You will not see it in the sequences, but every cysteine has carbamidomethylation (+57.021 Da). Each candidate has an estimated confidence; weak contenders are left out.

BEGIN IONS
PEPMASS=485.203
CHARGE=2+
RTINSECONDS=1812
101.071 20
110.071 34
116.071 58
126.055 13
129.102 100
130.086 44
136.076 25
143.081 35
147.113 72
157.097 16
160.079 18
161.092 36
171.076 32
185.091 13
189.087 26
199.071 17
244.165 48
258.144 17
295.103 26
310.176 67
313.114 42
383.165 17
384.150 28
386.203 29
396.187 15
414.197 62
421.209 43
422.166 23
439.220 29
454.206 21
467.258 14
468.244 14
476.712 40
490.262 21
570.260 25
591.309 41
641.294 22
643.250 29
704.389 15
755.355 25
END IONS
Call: [Gln->pyro-Glu]-QSNAM[Oxidation]EYK (firm, 99%)
Mods: cyclisation to pyroglutamate on the N-terminus and oxidation on M5; Molecular formula: C40H60N10O16S; Bonds covered: 6 of 7; Protein: Calnexin (Canx, P35564); Residues: 509-516; Measured neutral mass: 968.391 Da; Residues the ladder does not order: Q1-S2
Fragment assignments:
101.071  Q immonium
129.102  y1-H2O
130.086  y1-NH3
136.076  Y immonium
147.113  y1
171.076  a2
199.071  b2
295.103  b3-H2O
310.176  y2
313.114  b3
384.150  b4
421.209  y3-H2O
439.220  y3

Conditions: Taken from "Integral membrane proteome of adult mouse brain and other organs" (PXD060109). Sample origin: Mus musculus. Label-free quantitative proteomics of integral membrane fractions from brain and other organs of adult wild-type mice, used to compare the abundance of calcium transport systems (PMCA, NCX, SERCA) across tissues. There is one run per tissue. Sample details: genotype: wild type; material: spleen; extract: integral membrane fraction (carbonate-extracted); time: adult. Protease used: trypsin.